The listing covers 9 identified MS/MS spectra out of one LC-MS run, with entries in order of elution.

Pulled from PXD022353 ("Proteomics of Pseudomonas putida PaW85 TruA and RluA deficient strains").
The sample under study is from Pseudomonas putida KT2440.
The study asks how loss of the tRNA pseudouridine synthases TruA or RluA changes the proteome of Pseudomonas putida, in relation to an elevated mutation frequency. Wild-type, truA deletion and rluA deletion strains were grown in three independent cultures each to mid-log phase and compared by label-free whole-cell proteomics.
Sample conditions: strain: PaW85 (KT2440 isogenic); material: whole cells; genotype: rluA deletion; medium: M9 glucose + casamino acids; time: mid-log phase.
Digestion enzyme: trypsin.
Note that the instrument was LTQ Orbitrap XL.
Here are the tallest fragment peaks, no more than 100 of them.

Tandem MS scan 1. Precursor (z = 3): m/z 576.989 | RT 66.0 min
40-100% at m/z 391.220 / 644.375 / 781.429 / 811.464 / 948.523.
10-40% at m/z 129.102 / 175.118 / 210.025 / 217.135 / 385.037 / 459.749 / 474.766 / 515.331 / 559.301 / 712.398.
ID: LAREELVHHEQVLR
Estimated confidence: 90%
Other candidates: none close
Peak labels:
y1	175.118
y6^2	391.220
y7^2	459.749
b8^2	474.766
y4	515.331
y5	644.375
b6	712.398
y6	781.429
b7	811.464
b8	948.523

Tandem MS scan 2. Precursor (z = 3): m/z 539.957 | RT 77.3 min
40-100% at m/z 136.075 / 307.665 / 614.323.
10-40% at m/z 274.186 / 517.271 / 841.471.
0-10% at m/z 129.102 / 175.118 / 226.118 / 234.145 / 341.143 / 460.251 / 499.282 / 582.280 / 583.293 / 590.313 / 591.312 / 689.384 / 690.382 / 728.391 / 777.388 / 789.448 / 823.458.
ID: IKQEIGTAYPGGEVR
Estimated confidence: 99%
Other candidates: none close
Peak labels:
immonium Y	136.075
y1	175.118
y2	274.186
y6^2	307.665
PGGE internal	341.143
y4	460.251
b4	499.282
y5	517.271
y6	614.323
y7	777.388
b8-H2O	823.458
b8	841.471

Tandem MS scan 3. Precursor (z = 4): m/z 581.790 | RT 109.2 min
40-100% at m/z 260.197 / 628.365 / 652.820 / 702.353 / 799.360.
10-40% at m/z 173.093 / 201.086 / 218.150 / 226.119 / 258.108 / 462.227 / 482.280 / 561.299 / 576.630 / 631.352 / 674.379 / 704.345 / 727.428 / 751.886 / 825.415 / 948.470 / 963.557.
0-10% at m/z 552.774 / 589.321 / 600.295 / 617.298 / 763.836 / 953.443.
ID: KVLESAVANAEHNEGADVDDLK
Estimated confidence: 90%
Other candidates: none close
Peak labels:
EGA internal	258.108
y2	260.197
y5	589.321
b6	628.365
y6	704.345
b7	727.428
y14^2	763.836
y15^2	799.360

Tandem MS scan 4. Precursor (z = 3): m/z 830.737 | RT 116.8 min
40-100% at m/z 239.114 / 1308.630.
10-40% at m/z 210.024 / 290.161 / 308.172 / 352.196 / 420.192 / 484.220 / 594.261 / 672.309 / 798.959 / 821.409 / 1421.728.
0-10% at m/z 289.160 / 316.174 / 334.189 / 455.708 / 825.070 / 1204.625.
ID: [Gln->pyro-Glu]-QRGTEFHAGYGVGMGKDHTLFAK
Estimated confidence: 90%
Other candidates: none close
Peak labels:
HTL internal	352.196
b7^2	420.192
b8^2	455.708
b9^2	484.220
b11^2	594.261
b13^2	672.309
precursor-NH3^3	825.070
y11	1204.625

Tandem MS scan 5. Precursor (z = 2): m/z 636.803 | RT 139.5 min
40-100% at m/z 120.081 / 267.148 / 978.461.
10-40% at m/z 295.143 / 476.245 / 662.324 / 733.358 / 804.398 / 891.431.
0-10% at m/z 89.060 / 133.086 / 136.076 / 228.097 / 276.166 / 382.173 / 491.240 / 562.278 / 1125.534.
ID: FFSSAAWAERT
Estimated confidence: 99%
Other candidates: none close
Peak labels:
immonium F	120.081
a2	267.148
y2	276.166
b2	295.143
b3	382.173
y4	476.245
y5	662.324
y6	733.358
y7	804.398
y8	891.431
y9	978.461
y10	1125.534

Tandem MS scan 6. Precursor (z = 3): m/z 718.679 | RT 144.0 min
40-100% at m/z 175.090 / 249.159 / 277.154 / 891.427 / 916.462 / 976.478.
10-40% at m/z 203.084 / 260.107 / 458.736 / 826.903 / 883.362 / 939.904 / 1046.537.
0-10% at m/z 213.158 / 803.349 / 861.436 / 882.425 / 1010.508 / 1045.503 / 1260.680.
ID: AMGLETC[Carbamidomethyl]MTLGKLDQEQTK
Estimated confidence: 90%
Other candidates: none close
Peak labels:
a2	175.090
b2	203.084
b3	260.107
y14^2	826.903
y7	861.436
y15-H2O^2	882.425
y15^2	891.427
y17^2	976.478
y11	1260.680

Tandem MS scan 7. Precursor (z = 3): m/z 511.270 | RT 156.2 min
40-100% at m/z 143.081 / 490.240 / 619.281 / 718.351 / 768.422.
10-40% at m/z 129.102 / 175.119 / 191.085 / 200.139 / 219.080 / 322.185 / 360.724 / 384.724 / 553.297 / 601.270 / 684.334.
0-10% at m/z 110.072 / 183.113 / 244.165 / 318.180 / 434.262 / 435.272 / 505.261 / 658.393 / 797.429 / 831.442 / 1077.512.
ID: QVVKDMLVEWER
Estimated confidence: 99%
Other candidates: none close
Peak labels:
y1	175.119
a2	200.139
y3	490.240
precursor-H2O^3	505.261
b5-NH3	553.297
y4-H2O	601.270
y4	619.281
b6-NH3	684.334
y5	718.351
b7-NH3	797.429
y6	831.442
y8	1077.512

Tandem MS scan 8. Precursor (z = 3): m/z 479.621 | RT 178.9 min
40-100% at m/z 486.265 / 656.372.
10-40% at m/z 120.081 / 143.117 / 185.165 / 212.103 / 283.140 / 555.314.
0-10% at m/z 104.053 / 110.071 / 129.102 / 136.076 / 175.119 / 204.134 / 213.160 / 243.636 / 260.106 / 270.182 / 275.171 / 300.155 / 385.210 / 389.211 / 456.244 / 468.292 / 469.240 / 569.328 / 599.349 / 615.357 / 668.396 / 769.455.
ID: VLADVGLLGLPNAGK
Estimated confidence: 98%
Other candidates: none close
Peak labels:
y1-H2O	129.102
a2	185.165
y2	204.134
PN internal	212.103
b2	213.160
y5^2	243.636
VGL internal	270.182
y3	275.171
PNA internal	283.140
LAD internal	300.155
DVGL internal	385.210
y4	389.211
y5-NH3	469.240
y5	486.265
b6	555.314
y6	599.349
y7	656.372
b7	668.396
y8	769.455

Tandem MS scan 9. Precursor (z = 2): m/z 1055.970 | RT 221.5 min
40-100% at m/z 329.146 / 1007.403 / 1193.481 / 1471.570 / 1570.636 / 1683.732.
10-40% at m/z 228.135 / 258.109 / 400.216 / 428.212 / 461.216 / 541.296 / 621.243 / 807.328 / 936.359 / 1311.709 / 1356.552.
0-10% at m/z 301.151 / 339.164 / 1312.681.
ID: AEGAVLVDYWAEWC[Carbamidomethyl]GPC[Carbamidomethyl]K
Estimated confidence: 99%
Other candidates: none close
Peak labels:
GAV internal	228.135
b3	258.109
a4	301.151
b4	329.146
a5	400.216
b5	428.212
y4	461.216
b6	541.296
y5	621.243
y6	807.328
y7	936.359
y8	1007.403
y9	1193.481
y10	1356.552
y11	1471.570
y12	1570.636
y13	1683.732